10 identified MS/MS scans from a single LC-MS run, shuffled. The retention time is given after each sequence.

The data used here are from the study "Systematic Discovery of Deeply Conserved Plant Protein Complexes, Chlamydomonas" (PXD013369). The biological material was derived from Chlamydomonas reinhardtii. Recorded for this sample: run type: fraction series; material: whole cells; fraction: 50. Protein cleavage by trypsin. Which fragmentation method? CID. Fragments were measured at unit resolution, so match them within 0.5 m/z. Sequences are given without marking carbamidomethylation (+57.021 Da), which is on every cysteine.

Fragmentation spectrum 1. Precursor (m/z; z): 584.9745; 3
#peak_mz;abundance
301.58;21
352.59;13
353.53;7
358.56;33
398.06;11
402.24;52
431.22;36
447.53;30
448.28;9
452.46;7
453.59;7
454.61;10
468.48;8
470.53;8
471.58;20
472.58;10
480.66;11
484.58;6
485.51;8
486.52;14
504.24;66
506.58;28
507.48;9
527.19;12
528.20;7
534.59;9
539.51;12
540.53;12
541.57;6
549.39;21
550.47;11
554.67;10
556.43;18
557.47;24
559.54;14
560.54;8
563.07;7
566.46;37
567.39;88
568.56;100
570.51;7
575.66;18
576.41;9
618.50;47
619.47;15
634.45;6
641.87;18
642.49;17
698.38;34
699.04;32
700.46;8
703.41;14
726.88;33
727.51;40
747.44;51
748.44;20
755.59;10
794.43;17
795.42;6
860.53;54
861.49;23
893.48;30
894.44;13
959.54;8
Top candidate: HATPVAGCVIEFLGGPK (confidence 0.99)
Ions assigned: 358.56 -> y4 | 398.06 -> b8++ | 431.22 -> y8++ | 447.53 -> b9++ | 453.59 -> y5-H2O | 471.58 -> y5 | 480.66 -> y9++ | 504.24 -> b10++ | 506.58 -> b5 | 507.48 -> b5 isotope | 559.54 -> b6-H2O or b11-H2O++ | 568.56 -> b11++ | 618.50 -> y6 | 619.47 -> y6 isotope | 634.45 -> b7 | 641.87 -> b12++ | 698.38 -> b13++ | 726.88 -> b14++ | 747.44 -> y7 | 748.44 -> y7 isotope | 755.59 -> b15++ | 794.43 -> b8 | 795.42 -> b8 isotope | 860.53 -> y8 | 861.49 -> y8 isotope | 893.48 -> b9 | 894.44 -> b9 isotope
Eluted at 49.9 min

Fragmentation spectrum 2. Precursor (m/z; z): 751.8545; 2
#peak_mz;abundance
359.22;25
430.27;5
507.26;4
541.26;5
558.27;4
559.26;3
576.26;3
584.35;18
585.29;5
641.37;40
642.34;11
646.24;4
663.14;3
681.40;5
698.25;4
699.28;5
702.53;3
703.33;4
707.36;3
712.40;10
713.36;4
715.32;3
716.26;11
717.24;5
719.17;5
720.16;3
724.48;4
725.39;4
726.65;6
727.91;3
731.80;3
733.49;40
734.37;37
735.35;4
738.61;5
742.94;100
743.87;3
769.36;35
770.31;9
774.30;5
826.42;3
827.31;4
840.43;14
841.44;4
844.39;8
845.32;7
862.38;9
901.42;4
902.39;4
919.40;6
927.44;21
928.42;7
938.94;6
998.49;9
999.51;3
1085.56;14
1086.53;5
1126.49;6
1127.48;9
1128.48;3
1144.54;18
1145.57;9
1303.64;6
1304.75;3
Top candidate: QASMSASAGAGPGAPSR (confidence 0.99)
Ions assigned: 359.22 -> y3 | 430.27 -> y4 | 558.27 -> b6-H2O | 576.26 -> b6 | 584.35 -> y6 | 585.29 -> y6 isotope | 641.37 -> y7 | 642.34 -> y7 isotope | 646.24 -> b7-NH3 | 663.14 -> b7 | 712.40 -> y8 | 713.36 -> y8 isotope | 716.26 -> b8-H2O | 742.94 -> parent-H2O++ | 769.36 -> y9 | 770.31 -> y9 isotope | 774.30 -> b9-NH3 | 840.43 -> y10 | 841.44 -> y10 isotope | 844.39 -> b10-H2O | 862.38 -> b10 | 901.42 -> b11-H2O | 919.40 -> b11 | 927.44 -> y11 | 928.42 -> y11 isotope | 998.49 -> y12 | 1085.56 -> y13 | 1086.53 -> y13 isotope | 1126.49 -> b14-H2O | 1127.48 -> b14-NH3 | 1128.48 -> b14-NH3 isotope | 1144.54 -> b14 | 1145.57 -> b14 isotope | 1303.64 -> y15 | 1304.75 -> y15 isotope
Eluted at 18.4 min

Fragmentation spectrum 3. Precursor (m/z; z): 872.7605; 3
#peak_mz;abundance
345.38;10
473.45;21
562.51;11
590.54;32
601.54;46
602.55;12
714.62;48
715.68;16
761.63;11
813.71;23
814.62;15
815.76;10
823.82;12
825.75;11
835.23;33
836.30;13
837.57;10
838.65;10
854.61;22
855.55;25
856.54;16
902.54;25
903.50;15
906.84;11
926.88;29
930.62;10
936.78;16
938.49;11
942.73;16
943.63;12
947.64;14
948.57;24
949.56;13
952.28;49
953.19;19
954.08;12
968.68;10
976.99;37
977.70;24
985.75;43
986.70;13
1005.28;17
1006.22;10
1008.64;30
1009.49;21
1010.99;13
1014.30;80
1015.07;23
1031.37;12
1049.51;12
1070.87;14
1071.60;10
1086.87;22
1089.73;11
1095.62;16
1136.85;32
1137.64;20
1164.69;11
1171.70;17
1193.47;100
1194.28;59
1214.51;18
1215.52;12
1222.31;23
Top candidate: VFTEIGPGFFDSDDFEVLQQLGR (confidence 0.99)
Ions assigned: 345.38 -> y3 | 473.45 -> y4 | 562.51 -> a5 | 590.54 -> b5 | 601.54 -> y5 | 602.55 -> y5 isotope | 714.62 -> y6 | 715.68 -> y6 isotope | 761.63 -> y13++ | 813.71 -> y7 | 814.62 -> y7 isotope | 835.23 -> y14++ | 902.54 -> b16++ | 930.62 -> b9-H2O | 942.73 -> y8 | 943.63 -> y8 isotope | 948.57 -> b9 | 949.56 -> b9 isotope | 952.28 -> b17++ | 985.75 -> y17++ | 1008.64 -> b18++ | 1014.30 -> y18++ | 1070.87 -> y19++ | 1089.73 -> y9 | 1095.62 -> b10 | 1136.85 -> b20++ | 1193.47 -> b21++
Eluted at 61.6 min

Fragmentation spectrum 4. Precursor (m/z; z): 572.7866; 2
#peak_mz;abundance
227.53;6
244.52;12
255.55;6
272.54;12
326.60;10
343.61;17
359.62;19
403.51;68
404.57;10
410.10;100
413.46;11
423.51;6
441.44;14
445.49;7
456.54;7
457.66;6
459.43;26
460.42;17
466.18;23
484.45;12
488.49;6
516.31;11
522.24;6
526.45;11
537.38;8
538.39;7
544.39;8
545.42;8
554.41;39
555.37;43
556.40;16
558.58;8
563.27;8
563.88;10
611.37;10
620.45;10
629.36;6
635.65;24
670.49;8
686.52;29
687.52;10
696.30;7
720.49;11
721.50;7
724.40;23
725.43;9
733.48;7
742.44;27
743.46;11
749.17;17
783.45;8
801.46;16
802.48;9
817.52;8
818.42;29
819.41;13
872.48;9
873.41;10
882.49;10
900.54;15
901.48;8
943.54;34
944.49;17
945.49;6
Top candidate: EDDVIGIMPR (confidence 0.99)
Ions assigned: 403.51 -> y3 | 404.57 -> y3 isotope | 459.43 -> b4 | 516.31 -> y4 | 554.41 -> b5-H2O | 563.88 -> parent-H2O++ | 611.37 -> b6-H2O | 629.36 -> b6 | 686.52 -> y6 | 687.52 -> y6 isotope | 724.40 -> b7-H2O | 725.43 -> b7-H2O isotope | 742.44 -> b7 | 743.46 -> b7 isotope | 873.41 -> b8 | 900.54 -> y8 | 901.48 -> y8 isotope
Eluted at 45.1 min

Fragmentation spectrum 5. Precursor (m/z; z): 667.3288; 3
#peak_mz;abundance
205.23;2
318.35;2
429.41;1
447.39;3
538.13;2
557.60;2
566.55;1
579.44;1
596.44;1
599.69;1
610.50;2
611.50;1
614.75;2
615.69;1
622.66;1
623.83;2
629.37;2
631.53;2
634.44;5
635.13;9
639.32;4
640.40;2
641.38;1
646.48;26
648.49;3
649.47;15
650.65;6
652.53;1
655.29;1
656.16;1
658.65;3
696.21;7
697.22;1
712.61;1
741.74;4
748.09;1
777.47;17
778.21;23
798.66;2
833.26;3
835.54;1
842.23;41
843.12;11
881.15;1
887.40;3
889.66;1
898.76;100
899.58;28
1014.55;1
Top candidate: GM[Oxidation]LEYNYVDGLDEKPLK (confidence 0.99)
Ions assigned: 205.23 -> b2 | 318.35 -> b3 | 447.39 -> b4 | 639.32 -> y11++ | 648.49 -> y16+++ | 696.21 -> y12++ | 777.47 -> y13++ | 833.26 -> y14-H2O++ | 842.23 -> y14++ | 887.40 -> b7 | 898.76 -> y15++
Eluted at 43.9 min

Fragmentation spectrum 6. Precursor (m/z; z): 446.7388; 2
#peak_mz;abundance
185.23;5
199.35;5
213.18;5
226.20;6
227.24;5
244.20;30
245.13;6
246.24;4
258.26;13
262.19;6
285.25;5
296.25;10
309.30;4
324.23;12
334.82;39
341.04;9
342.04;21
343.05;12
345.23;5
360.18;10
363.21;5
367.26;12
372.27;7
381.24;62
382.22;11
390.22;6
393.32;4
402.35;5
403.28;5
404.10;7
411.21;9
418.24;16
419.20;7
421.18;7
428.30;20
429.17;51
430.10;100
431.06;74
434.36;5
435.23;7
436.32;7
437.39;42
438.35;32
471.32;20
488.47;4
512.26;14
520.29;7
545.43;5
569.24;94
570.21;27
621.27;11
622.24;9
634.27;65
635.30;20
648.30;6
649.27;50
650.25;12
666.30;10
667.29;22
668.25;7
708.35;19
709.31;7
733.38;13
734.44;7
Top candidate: [Gln->pyro-Glu]-QLVGMHPK (confidence 0.99)
Ions assigned: 226.20 -> y2-H2O | 244.20 -> y2 | 285.25 -> y5++ | 296.25 -> a3 | 324.23 -> b3 | 334.82 -> y6++ | 381.24 -> y3 or b4 | 437.39 -> parent-H2O++ | 512.26 -> y4 or b5 | 569.24 -> y5 | 570.21 -> y5 isotope | 649.27 -> b6 | 650.25 -> b6 isotope
Eluted at 27.7 min

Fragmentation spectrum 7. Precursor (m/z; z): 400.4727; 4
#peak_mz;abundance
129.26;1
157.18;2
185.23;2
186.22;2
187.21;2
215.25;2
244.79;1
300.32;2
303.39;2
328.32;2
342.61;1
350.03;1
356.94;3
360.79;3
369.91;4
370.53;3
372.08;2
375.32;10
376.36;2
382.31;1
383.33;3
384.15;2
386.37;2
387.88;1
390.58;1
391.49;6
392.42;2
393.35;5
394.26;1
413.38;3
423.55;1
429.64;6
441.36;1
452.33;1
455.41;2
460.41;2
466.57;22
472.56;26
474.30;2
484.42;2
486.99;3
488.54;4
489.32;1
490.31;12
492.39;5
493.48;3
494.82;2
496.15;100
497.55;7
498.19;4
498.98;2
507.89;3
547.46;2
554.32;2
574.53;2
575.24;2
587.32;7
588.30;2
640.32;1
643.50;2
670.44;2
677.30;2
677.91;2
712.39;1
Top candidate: LAEHYKDHIVFVK (confidence 0.99)
Ions assigned: 185.23 -> b2 | 375.32 -> y3-H2O | 376.36 -> y3-H2O isotope | 393.35 -> y3 | 394.26 -> y3 isotope | 472.56 -> y11+++ | 474.30 -> y4-H2O | 490.31 -> y12-H2O+++ or y12-NH3+++ | 492.39 -> y4 | 496.15 -> y12+++ | 677.30 -> b11++
Eluted at 24.7 min

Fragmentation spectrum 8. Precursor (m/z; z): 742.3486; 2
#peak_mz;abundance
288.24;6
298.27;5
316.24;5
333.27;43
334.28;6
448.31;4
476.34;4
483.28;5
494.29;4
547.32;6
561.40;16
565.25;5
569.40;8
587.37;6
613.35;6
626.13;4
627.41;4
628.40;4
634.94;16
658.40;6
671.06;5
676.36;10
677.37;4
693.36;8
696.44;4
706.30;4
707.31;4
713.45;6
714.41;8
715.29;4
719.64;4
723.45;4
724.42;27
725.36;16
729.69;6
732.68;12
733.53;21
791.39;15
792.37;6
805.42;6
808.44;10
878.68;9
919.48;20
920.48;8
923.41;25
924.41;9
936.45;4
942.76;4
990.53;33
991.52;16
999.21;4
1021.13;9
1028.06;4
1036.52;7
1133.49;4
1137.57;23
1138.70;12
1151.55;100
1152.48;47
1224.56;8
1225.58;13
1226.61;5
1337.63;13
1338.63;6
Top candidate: SGAMFAKDDLDWK (confidence 0.99)
Ions assigned: 316.24 -> y2-NH3 | 333.27 -> y2 | 448.31 -> y3 | 476.34 -> b5-H2O | 494.29 -> b5 | 547.32 -> b6-H2O | 561.40 -> y4 | 565.25 -> b6 | 569.40 -> y9++ | 634.94 -> y10++ | 658.40 -> y5-H2O | 676.36 -> y5 | 677.37 -> y5 isotope | 693.36 -> b7 | 733.53 -> parent-H2O++ | 791.39 -> y6 | 792.37 -> y6 isotope | 808.44 -> b8 | 919.48 -> y7 | 920.48 -> y7 isotope | 923.41 -> b9 | 924.41 -> b9 isotope | 990.53 -> y8 | 991.52 -> y8 isotope | 1036.52 -> b10 | 1133.49 -> b11-H2O | 1137.57 -> y9 | 1138.70 -> y9 isotope | 1151.55 -> b11 | 1152.48 -> b11 isotope | 1337.63 -> b12 | 1338.63 -> b12 isotope
Eluted at 41.1 min

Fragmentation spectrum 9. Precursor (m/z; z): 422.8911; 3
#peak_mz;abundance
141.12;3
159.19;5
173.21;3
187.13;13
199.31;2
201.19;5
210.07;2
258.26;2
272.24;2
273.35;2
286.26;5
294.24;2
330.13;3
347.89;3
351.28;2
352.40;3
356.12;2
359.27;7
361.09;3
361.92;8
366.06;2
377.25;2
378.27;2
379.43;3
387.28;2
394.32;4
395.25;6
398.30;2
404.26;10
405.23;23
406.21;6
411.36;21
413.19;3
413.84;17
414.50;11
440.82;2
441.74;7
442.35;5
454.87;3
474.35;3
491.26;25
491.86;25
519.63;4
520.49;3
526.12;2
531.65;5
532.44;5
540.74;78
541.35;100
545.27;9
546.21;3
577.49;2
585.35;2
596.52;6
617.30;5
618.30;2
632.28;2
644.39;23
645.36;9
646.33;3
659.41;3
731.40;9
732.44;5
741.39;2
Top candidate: GEVVHLSWSPR (confidence 0.99)
Ions assigned: 187.13 -> b2 | 272.24 -> y2 | 286.26 -> b3 | 359.27 -> y3 | 404.26 -> y10+++ | 491.26 -> y8++ | 540.74 -> y9++ | 545.27 -> y4 | 546.21 -> y4 isotope | 632.28 -> y5
Eluted at 36.5 min

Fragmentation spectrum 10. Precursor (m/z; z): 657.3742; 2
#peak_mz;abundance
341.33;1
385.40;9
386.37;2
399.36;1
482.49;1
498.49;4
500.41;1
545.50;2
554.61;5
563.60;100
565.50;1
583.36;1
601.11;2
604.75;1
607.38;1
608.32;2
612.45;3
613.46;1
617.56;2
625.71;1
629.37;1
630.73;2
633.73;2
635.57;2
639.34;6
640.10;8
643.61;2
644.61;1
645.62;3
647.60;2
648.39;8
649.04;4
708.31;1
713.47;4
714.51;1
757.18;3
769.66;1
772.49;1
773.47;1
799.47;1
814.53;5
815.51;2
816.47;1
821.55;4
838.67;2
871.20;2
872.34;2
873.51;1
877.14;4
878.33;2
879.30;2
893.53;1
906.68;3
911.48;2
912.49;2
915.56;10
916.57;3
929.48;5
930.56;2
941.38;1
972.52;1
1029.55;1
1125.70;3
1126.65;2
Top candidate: STPITTTNLPLR (confidence 0.99)
Ions assigned: 385.40 -> y3 | 386.37 -> y3 isotope | 498.49 -> y4 | 563.60 -> y10++ | 612.45 -> y5 | 613.46 -> y5 isotope | 648.39 -> parent-H2O++ | 713.47 -> y6 | 714.51 -> y6 isotope | 814.53 -> y7 | 815.51 -> y7 isotope | 911.48 -> b9-H2O | 915.56 -> y8 | 916.57 -> y8 isotope | 929.48 -> b9 | 930.56 -> b9 isotope | 1125.70 -> y10 | 1126.65 -> y10 isotope
Eluted at 39.1 min